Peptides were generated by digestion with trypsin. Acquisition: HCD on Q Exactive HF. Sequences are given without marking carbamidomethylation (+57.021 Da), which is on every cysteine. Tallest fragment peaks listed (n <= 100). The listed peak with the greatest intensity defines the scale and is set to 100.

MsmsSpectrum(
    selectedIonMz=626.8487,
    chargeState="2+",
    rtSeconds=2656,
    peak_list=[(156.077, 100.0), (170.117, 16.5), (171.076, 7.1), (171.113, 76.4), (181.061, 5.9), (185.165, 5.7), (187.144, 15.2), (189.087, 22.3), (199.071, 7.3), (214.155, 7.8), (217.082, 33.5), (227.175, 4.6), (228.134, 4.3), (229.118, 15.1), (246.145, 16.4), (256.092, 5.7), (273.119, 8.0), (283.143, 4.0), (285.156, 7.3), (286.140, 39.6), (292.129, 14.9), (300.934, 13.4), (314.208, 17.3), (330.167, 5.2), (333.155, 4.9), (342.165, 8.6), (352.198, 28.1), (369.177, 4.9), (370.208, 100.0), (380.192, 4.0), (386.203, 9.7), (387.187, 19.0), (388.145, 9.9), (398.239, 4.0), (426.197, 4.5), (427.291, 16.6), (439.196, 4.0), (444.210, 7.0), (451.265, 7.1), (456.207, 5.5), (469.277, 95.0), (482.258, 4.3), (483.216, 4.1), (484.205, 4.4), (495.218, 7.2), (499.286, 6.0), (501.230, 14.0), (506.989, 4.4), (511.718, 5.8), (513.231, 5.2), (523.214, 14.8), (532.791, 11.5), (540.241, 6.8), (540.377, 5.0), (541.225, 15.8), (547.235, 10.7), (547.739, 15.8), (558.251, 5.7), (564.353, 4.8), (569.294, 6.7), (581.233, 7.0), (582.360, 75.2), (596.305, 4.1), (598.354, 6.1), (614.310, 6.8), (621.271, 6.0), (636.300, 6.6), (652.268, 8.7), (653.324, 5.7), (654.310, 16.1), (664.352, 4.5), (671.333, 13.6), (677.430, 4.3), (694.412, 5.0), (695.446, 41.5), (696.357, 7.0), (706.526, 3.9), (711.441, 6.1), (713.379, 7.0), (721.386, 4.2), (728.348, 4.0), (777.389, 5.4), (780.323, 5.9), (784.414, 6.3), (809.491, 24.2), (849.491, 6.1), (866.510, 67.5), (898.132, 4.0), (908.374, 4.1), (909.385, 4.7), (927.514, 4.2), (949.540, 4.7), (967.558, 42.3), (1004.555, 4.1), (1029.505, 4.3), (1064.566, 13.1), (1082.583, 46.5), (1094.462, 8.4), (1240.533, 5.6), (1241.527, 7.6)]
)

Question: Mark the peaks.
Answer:
156.077 → y1+
370.208 → y2+
469.277 → y3+
171.113 → b2+
582.360 → y4+
866.510 → y7+
1082.583 → y9+
967.558 → y8+
695.446 → y5+
286.140 → b3+
217.082 → DT internal
352.198 → y2-H2O+
809.491 → y6+
189.087 → DT-CO internal
387.187 → b4+
314.208 → VK[+86.0368] internal
427.291 → IVK[+86.0368] internal
654.310 → b7-NH3+
541.225 → b6-NH3+
229.118 → LD internal
671.333 → b7+
1064.566 → y9-H2O+
532.791 → y9-H2O++
388.145 → DTGN internal
386.203 → TGNL internal
273.119 → TGN internal
285.156 → GNL internal
199.071 → DT-H2O internal
451.265 → y3-H2O+
444.210 → b5+
540.241 → b6-H2O+
784.414 → b8+
558.251 → b6+
653.324 → b7-H2O+
330.167 → LDT internal
540.377 → LIVK[+86.0368] internal
369.177 → b4-H2O+
564.353 → y4-H2O+
949.540 → y8-H2O+
227.175 → LI internal
426.197 → b5-H2O+
228.134 → NL internal
398.239 → GNLI internal

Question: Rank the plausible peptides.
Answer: GLDTGNLIVK[+86.0368]H
Probability: 90%